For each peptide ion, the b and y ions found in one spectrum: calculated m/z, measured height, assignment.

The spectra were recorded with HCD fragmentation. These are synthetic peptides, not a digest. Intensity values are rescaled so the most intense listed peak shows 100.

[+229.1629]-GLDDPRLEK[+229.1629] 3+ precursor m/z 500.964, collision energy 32
436.28 100 y5++
515.30 2 b3+
618.40 2 y3+
630.33 34 b4+

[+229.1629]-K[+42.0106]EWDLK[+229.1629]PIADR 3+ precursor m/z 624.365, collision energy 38
175.12 100 y1+
290.15 4 y2+
361.18 4 y3+
400.28 22 b1+
415.72 3 b4++
521.33 79 y7++
529.32 23 b2+
571.32 41 y5+
578.85 6 y8++
650.89 49 b6++
671.89 11 y9++
715.40 8 b3+
736.41 10 y10++
755.96 7 b8++
830.42 51 b4+
848.99 36 b10++
943.51 6 b5+

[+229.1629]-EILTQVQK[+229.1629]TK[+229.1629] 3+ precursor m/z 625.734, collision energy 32
359.21 84 b1+
376.28 46 y1+
417.79 21 y3++
472.30 63 b2+
477.32 51 y2+
481.82 53 y4++
531.36 41 y5++
585.38 56 b3+
595.39 29 y6++
645.91 77 y7++
686.43 35 b4+
699.94 58 b8++
702.45 91 y8++
750.46 27 b9++
758.99 100 y9++
814.49 54 b5+
834.58 27 y3+
913.56 29 b6+
962.64 28 y4+
1041.61 13 b7+
1061.71 16 y5+
1189.77 7 y6+
1290.81 7 y7+

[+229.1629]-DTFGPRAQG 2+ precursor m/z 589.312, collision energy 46
204.10 6 y2+
275.14 2 y3+
345.20 48 b1+
431.24 1 y4+
446.24 63 b2+
452.25 12 b6++
528.29 13 y5+
551.80 2 b8++
585.31 20 y6+
593.31 52 b3+
650.33 100 b4+
732.38 17 y7+
747.39 6 b5+
833.43 67 y8+

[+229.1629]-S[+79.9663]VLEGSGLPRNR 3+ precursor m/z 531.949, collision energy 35
175.12 48 y1+
271.66 20 y4++
289.16 6 y2+
328.20 4 y5++
356.71 7 y6++
397.17 20 b1+
400.23 3 y7++
428.74 100 y8++
496.24 6 b2+
542.32 20 y4+
549.80 26 y10++
599.34 30 y11++
609.32 21 b3+
653.34 4 b10++
710.36 8 b11++
738.36 12 b4+
856.47 3 y8+
939.44 6 b7+

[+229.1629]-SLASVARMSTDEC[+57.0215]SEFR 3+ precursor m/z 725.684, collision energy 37
175.12 100 y1+
317.20 41 b1+
322.19 93 y2+
430.29 36 b2+
457.78 6 b7++
501.32 53 b3+
523.30 6 b8++
538.26 10 y4+
588.36 92 b4+
617.34 8 b10++
674.86 61 b11++
687.42 34 b5+
698.29 18 y5+
739.38 25 b12++
758.46 22 b6+
819.39 10 b13++
827.34 60 y6+
862.91 7 b14++
927.43 8 b15++
942.36 14 y7+
1043.41 12 y8+
1130.44 27 y9+
1261.48 25 y10+

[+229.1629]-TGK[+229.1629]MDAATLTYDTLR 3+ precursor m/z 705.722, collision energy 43
175.12 90 y1+
288.20 12 y2+
331.22 15 b1+
373.25 7 b3++
388.24 5 b2+
389.25 97 y3+
438.77 5 b4++
496.29 100 b5++
504.28 6 y4+
531.80 25 b6++
567.32 29 b7++
617.85 29 b8++
667.34 5 y5+
674.39 8 b9++
724.91 6 b10++
745.50 1 b3+
768.39 7 y6+
863.96 4 b12++
864.46 4 y13++
881.47 4 y7+
892.97 2 y14++
971.02 3 b14++
982.52 5 y8+
991.56 3 b5+
1053.56 5 y9+
1062.60 3 b6+
1124.59 15 y10+
1133.64 2 b7+
1239.62 3 y11+
1370.66 2 y12+